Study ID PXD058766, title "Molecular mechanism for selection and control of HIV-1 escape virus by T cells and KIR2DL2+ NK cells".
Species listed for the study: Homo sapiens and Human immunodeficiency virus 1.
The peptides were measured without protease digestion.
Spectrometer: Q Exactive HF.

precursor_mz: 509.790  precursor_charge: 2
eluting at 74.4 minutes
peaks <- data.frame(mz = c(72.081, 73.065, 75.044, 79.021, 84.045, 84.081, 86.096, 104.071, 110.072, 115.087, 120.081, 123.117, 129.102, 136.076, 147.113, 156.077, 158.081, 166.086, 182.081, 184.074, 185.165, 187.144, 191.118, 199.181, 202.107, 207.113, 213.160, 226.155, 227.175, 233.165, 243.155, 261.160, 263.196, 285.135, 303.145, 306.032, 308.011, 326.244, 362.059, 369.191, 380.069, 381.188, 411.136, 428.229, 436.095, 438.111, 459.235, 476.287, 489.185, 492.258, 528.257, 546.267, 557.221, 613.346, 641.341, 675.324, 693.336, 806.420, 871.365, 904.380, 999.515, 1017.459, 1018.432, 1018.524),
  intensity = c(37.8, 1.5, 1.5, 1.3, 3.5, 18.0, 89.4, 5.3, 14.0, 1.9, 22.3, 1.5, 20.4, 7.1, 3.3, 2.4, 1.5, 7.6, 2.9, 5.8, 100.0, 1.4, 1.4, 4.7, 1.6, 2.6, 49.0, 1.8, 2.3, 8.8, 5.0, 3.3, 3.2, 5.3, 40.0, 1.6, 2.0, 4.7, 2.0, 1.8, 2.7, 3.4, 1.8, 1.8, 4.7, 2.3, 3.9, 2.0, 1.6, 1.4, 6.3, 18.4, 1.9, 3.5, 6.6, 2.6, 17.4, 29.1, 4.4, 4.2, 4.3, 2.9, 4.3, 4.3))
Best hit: VILFSGVHF
Confidence: almost certain
Close rivals: none in contention
Modified residues: none; Formula: C51H75N11O11; Calculated monoisotopic mass: 1017.5648 Da; Bond coverage: 6 of 8; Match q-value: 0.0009; Source protein: Kynureninase (KYNU, Q16719); Organism: Homo sapiens; Neutral mass: 1017.565 Da
Matched peaks: 72.081: V immonium, 86.096: L/I immonium, 110.072: H immonium, 120.081: F immonium, 166.086: y1, 185.165: a2, 199.181: internal-IL-CO, 213.160: b2, 227.175: internal-IL, 233.165: internal-LF-CO, 261.160: internal-LF, 285.135: y2-H2O, 303.145: y2, 326.244: b3, 381.188: internal-SGVH, 459.235: y4, 528.257: y5-H2O, 546.267: y5, 675.324: y6-H2O, 693.336: y6, 806.420: y7